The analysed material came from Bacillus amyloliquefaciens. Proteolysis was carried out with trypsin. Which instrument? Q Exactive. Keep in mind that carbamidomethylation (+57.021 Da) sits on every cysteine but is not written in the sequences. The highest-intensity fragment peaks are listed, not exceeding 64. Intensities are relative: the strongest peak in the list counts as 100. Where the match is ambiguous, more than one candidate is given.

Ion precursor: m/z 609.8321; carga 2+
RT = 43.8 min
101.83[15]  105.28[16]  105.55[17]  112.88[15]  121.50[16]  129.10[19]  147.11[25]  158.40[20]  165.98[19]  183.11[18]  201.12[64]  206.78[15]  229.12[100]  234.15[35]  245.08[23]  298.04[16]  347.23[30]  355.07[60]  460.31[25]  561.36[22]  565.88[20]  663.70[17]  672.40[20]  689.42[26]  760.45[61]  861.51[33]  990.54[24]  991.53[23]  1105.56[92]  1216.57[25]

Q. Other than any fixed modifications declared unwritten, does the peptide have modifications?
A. No, there is none to report.

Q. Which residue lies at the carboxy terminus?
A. K = lysine.

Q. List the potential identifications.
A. IDETAQTLLSK, 99%

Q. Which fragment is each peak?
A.
  129.10 y1-H2O
  147.11 y1
  201.12 a2
  229.12 b2
  234.15 y2
  245.08 internal DE
  347.23 y3
  460.31 y4
  561.36 y5
  672.40 y6-NH3
  689.42 y6
  760.45 y7
  861.51 y8
  990.54 y9
  1105.56 y10